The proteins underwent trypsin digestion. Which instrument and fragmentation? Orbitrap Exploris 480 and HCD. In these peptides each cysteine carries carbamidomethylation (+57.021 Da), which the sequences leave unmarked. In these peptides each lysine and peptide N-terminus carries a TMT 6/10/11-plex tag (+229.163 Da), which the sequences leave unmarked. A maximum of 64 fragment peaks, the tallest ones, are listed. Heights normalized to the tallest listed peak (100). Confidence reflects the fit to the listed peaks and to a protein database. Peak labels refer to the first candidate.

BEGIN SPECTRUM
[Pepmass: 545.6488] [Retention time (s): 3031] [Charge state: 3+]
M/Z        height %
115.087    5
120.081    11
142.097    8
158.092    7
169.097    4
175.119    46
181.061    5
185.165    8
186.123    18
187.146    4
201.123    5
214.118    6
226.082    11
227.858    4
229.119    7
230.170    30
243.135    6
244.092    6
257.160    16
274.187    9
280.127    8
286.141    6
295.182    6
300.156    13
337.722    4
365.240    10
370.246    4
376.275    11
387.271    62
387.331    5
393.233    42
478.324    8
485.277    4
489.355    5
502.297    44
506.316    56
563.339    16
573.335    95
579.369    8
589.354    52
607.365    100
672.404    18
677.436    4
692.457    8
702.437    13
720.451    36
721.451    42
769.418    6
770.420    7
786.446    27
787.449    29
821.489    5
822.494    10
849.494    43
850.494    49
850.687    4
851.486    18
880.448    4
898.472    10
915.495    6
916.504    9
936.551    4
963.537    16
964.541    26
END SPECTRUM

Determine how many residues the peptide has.
It has 12 residues.

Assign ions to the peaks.
y1-NH3 158.092, y1 175.119, NV-CO internal 186.123, DL-CO internal 201.123, NV internal 214.118, EN-H2O internal 226.082, DL internal 229.119, whole tag 230.170, LE internal 243.135, EN internal 244.092, y2-NH3 257.160, y2 274.187, VAD internal 286.141, ADL internal 300.156, a1 365.240, y3-NH3 370.246, y3 387.271, b1 393.233, a2 478.324, y4 502.297, b2 506.316, y5 573.335, a3 579.369, b3-H2O 589.354, b3 607.365, y6 672.404, a4 692.457, b4-H2O 702.437, b4 720.451, y7-NH3 769.418, y7 786.446, b5 849.494, y8 915.495, b6 963.537

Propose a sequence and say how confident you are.
YLTLENVADLVR [0.99]

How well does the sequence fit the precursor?
Since the calculated m/z is 545.6487, the error works out to +0.2 ppm.

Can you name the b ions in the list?
b1, b2, b3, b4, b5 and b6.

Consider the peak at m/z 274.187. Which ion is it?
That peak, m/z 274.187, is y2: the last 2 residues (VR), charge 1+.